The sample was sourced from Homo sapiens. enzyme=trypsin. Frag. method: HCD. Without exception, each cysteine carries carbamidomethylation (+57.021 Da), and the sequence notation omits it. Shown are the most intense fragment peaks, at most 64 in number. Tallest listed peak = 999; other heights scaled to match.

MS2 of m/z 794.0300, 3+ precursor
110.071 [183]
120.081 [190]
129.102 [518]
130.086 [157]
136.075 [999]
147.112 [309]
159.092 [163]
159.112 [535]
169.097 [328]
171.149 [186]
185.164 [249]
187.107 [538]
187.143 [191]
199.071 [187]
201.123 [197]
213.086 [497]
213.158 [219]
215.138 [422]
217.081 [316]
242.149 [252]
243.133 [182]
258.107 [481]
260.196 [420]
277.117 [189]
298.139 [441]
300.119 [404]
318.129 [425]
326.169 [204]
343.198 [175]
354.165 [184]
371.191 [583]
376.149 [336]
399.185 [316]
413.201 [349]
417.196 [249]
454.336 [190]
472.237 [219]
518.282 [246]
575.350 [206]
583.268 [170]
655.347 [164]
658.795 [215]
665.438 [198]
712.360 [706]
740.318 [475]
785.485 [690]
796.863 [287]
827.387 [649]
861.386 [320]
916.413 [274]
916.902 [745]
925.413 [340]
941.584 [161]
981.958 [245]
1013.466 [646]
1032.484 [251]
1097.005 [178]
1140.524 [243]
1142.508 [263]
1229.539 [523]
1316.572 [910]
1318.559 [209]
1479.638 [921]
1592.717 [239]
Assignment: VSETLQEIYSSEWDGHEELK as its M+1 isotope
Reliability: 0.90
Explained intensity: 79%; Protein's organism: Homo sapiens
Assignments: 136.075 [Imm-Y] | 1479.638 [y12] | 1316.572 [y11] | 916.902 [y15-NH3^2] | 712.360 [y6] | 827.387 [y7] | 1013.466 [y8] | 371.191 [int LQE] | 187.107 [b2] | 159.112 [a2] | 1229.539 [y10] | 129.102 [y1-H2O] | 258.107 [int QE] | 740.318 [y12^2] | 298.139 [b3-H2O] | 318.129 [int SET] | 215.138 [int TL] | 260.196 [y2] | 300.119 [int SET-H2O] | 925.413 [y15^2] | 169.097 [b2-H2O] | 861.386 [y14^2] | 217.081 [int SE] | 399.185 [b4-H2O] | 147.112 [y1] | 796.863 [y13^2] | 916.413 [y15-H2O^2] | 1142.508 [y9] | 242.149 [int LQ] | 1032.484 [y17^2] | 417.196 [b4] | 518.282 [y4] | 981.958 [y16^2] | 1140.524 [y19^2] | 1592.717 [y13] | 472.237 [int ETLQ] | 658.795 [y11^2] | 187.143 [int TL-CO] | 199.071 [int SE-H2O] | 110.071 [Imm-H] | 243.133 [int EI] | 1097.005 [y18^2] | 343.198 [int TLQ] | 159.092 [Imm-W] | 130.086 [y1-NH3]